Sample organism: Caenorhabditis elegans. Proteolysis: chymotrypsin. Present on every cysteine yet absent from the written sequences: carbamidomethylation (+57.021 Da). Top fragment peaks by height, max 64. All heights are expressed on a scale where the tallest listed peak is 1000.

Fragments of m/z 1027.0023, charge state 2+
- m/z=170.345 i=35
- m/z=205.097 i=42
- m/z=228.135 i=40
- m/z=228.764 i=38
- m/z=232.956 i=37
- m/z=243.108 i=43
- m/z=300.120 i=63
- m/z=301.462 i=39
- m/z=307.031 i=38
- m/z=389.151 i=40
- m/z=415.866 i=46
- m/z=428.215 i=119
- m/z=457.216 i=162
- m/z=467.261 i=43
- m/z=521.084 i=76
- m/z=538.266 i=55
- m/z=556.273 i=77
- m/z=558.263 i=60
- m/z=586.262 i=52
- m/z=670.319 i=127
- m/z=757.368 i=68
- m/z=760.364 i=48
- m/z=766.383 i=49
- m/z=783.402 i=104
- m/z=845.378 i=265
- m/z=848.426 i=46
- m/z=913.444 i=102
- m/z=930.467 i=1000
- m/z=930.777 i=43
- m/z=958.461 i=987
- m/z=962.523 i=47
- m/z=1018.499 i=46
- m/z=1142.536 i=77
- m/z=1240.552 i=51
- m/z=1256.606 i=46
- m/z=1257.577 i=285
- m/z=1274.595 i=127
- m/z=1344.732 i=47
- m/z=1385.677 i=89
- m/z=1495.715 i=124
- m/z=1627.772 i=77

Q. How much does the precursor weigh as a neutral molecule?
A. First m/z − 1.00728, then × 2: 2051.990 Da.

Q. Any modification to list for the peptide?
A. No, none.

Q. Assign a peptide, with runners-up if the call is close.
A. RQGDETTGIPSDKQNIFF
Assignment confidence: very strong

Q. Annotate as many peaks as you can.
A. 930.467: a_9, 958.461: b_9, 1257.577: b_12, 845.378: b_8, 457.216: b_4, 670.319: int. PSDKQN, 1495.715: b_14-H2O, 428.215: int. PSDK, 1385.677: b_13, 556.273: int. PSDKQ, 1627.772: b_15, 757.368: b_14^2+, 300.120: int. PSD, 558.263: a_5, 586.262: b_5, 1240.552: b_12-NH3, 1018.499: precursor-NH3^2+, 243.108: int. QN, 228.135: int. NI